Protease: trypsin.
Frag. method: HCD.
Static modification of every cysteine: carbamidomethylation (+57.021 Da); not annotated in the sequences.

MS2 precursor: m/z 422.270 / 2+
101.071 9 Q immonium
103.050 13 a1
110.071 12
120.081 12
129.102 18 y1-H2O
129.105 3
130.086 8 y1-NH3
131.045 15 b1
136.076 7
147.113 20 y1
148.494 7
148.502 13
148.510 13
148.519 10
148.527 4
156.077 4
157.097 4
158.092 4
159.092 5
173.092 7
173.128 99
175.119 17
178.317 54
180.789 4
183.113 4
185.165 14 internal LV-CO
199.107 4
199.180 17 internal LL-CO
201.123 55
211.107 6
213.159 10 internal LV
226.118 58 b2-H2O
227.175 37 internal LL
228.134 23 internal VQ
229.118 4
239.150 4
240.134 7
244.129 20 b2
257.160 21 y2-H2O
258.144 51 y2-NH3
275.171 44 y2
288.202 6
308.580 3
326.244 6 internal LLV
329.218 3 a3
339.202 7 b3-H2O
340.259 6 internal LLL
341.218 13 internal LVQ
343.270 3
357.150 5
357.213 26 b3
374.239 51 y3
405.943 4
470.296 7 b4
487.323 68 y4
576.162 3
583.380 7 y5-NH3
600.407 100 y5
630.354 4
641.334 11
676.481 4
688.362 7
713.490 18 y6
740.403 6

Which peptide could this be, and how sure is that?
1. (+43.01)-SLLLVQK (90%)

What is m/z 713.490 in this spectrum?
At m/z 713.490: y6, corresponding to the last 6 residues (LLLVQK), charge 1+.

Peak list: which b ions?
b1, b2, b3 and b4.

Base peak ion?
The signal at m/z 600.407 is annotated y5: the last 5 residues (LLVQK), charge 1+.